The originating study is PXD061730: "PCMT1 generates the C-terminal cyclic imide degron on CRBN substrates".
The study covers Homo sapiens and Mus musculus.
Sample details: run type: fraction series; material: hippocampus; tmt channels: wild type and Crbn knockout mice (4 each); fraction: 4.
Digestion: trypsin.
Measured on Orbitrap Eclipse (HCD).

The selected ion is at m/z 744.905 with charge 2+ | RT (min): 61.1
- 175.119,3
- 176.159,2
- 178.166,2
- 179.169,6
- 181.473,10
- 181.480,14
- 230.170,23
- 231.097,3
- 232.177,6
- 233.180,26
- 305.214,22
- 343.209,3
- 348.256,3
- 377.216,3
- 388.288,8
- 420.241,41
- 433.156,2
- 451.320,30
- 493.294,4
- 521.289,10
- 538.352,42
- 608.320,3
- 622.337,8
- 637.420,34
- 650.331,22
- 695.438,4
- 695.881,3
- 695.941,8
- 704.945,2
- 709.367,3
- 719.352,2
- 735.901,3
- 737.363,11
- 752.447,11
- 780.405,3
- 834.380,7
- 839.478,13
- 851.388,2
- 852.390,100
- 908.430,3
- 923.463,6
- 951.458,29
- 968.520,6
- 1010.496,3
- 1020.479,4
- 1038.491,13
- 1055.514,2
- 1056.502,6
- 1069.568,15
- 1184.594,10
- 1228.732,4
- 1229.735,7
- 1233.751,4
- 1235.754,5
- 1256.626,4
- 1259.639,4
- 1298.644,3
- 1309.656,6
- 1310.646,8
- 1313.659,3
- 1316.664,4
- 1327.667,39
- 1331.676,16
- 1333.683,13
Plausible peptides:
- [TMTpro]-DTESDVSK[TMTpro], confident, 99%
PTMs: a TMTpro tag on the N-terminus and a TMTpro tag on K8 | Formula: C50[13C]14H107N11[15N]4O24 | Share of listed intensity explained: 62% | Backbone bonds with an ion: 7 of 7 | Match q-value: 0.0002 | Order taken from the database: none
Fragment matches: 231.097 -> internal TE; 305.214 -> cleaved tag; 420.241 -> b1; 433.156 -> internal TESD; 451.320 -> y1; 493.294 -> a2; 521.289 -> b2; 538.352 -> y2; 622.337 -> a3; 637.420 -> y3; 650.331 -> b3; 709.367 -> a4; 719.352 -> b4-H2O; 735.901 -> precursor-H2O++; 737.363 -> b4; 752.447 -> y4; 834.380 -> b5-H2O; 839.478 -> y5; 852.390 -> b5; 923.463 -> a6; 951.458 -> b6; 968.520 -> y6; 1010.496 -> a7; 1020.479 -> b7-H2O; 1038.491 -> b7; 1069.568 -> y7